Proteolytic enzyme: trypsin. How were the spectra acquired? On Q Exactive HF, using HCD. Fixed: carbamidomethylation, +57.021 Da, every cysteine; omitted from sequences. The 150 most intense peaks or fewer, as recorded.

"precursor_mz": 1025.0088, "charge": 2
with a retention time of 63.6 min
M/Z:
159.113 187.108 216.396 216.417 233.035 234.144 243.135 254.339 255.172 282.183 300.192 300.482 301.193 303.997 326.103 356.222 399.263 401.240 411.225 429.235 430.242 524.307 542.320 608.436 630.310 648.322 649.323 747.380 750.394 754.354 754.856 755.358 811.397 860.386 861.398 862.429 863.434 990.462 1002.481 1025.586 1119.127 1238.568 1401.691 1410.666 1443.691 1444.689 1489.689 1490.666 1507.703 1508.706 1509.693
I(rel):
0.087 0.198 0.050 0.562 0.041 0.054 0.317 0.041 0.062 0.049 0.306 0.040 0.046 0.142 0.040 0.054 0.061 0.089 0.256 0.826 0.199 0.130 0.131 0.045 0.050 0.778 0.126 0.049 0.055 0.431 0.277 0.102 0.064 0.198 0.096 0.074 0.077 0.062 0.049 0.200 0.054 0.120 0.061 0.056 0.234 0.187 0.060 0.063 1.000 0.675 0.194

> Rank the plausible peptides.
SVIEIPTATM(+15.99)ENVPSTESK, confident, 99%

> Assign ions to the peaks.
159.113: a2
187.108: b2
234.144: y2
243.135: int(IE)
282.183: b3-H2O
300.192: b3
301.193: b3 isotope
401.240: a4
411.225: b4-H2O
429.235: b4
430.242: b4 isotope
524.307: b5-H2O
542.320: b5
630.310: y6-H2O
648.322: y6
649.323: y6 isotope
747.380: y7
754.354: y14++
754.856: y14++ isotope
755.358: y14++ 2nd isotope
990.462: y9
1238.568: y11
1401.691: b13
1410.666: y13
1443.691: y14-CH4SO
1444.689: y14-CH4SO isotope
1489.689: y14-H2O
1490.666: y14-NH3
1507.703: y14
1508.706: y14 isotope

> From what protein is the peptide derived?
Ankyrin 2 (ANK2, A0AAA9T728), residues 3328 to 3346.